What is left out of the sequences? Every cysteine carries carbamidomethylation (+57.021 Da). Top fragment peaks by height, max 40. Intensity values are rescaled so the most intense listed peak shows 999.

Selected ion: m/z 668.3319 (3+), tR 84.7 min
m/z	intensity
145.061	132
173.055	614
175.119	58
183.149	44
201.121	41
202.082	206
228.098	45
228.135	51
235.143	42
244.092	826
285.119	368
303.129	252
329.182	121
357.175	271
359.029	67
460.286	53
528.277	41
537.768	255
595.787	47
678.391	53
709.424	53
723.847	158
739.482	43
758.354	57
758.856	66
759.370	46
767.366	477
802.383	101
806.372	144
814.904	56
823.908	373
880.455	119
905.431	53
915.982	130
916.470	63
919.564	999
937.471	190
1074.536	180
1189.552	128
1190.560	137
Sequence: [+43.0058]-EALLSSAVDHGSDEVKFR (confident)
PTMs: carbamylation on the N-terminus
Chemical formula: C85H135N25O31
Theoretical neutral mass: 2001.9756 Da
Precursor mass error: -0.9 ppm
Backbone bonds with an ion: 11 of 17
Source protein: T-complex protein 1 subunit beta (CCT2, P78371)
Residues: 139-156
Organism: Homo sapiens
Precursor neutral mass: 2001.974 Da
Residues the ladder does not order: S6-V8, S12-D13, E14-F17
Peak assignments: 145.061 is a(1) | 173.055 is b(1) | 175.119 is y(1) | 201.121 is int LS | 244.092 is b(2) | 329.182 is a(3) | 357.175 is b(3) | 537.768 is y(9)++ | 678.391 is y(5) | 723.847 is y(13)++ | 758.354 is y(14)-H2O++ | 758.856 is y(14)-NH3++ | 767.366 is y(14)++ | 814.904 is y(15)-H2O++ | 823.908 is y(15)++ | 880.455 is y(7) | 937.471 is y(8) | 1074.536 is y(9) | 1189.552 is y(10) | 1190.560 is y(10) M+1

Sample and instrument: Sample organism: Homo sapiens. Recorded for this sample: material: cultured cells; fraction: HILIC fraction 13. Cleaved with trypsin. Peptide fragmentation: HCD.